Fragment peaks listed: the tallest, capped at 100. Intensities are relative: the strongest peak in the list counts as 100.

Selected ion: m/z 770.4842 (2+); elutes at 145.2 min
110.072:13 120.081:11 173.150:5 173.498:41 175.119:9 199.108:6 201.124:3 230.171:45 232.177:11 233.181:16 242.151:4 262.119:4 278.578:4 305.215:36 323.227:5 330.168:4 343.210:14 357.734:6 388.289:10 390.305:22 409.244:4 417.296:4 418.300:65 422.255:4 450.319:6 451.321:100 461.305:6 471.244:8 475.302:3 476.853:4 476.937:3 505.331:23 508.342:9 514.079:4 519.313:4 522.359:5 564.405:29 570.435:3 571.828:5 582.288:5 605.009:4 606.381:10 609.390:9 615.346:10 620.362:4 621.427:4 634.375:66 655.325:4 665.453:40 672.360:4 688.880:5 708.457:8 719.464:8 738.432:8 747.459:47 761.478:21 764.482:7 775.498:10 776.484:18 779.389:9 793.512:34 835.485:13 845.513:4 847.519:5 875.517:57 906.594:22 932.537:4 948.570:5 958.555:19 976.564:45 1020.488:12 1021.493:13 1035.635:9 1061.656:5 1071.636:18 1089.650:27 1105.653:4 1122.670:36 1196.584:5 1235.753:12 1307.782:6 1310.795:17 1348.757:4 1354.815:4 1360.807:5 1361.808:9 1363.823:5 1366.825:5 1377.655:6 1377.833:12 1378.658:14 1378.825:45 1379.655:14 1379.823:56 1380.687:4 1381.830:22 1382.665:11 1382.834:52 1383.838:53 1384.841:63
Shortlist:
  (tmtpro)-ISASLAELK(tmtpro) (prob. 95%)
Modified residues: a TMTpro tag on the N-terminus and a TMTpro tag on K9
Molecular formula: C57[13C]14H124N12[15N]4O20
Precursor mass error: +0.6 ppm
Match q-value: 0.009
From protein: Alpha-1,6-mannosylglycoprotein 6-beta-N-acetylglucosaminyltransferase A (Mgat5, Q8R4G6)
Organism: Mus musculus
Neutral mass: 1538.954 Da
Residues the ladder does not order: A3-L5
Interpreted peaks: 451.321 [y1 +K(tmtpro)], 564.405 [y2 +L], 764.482 [y4 +AE], 1035.635 [y7 +ASL], 1122.670 [y8 +S], 418.300 [b1 +(tmtpro)-I], 505.331 [b2 +S], 776.484 [b5 +ASL], 847.519 [b6 +A], 976.564 [b7 +E], 1089.650 [b8 +L], 747.459 [y4-NH3], 1105.653 [y8-NH3], 958.555 [b7-H2O], 1071.636 [b8-H2O], 390.305 [a1], 948.570 [a7], 1061.656 [a8], 761.478 [p-H2O²⁺], 305.215 [cleaved tag]

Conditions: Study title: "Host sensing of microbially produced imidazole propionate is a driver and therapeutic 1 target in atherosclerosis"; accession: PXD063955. Source organism: Mus musculus. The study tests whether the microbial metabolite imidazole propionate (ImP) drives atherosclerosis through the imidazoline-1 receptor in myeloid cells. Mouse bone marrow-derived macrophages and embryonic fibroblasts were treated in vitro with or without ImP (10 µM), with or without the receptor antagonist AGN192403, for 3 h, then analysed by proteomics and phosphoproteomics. Proteolysis was carried out with trypsin. The spectra come from Orbitrap Fusion, and fragmentation was by HCD.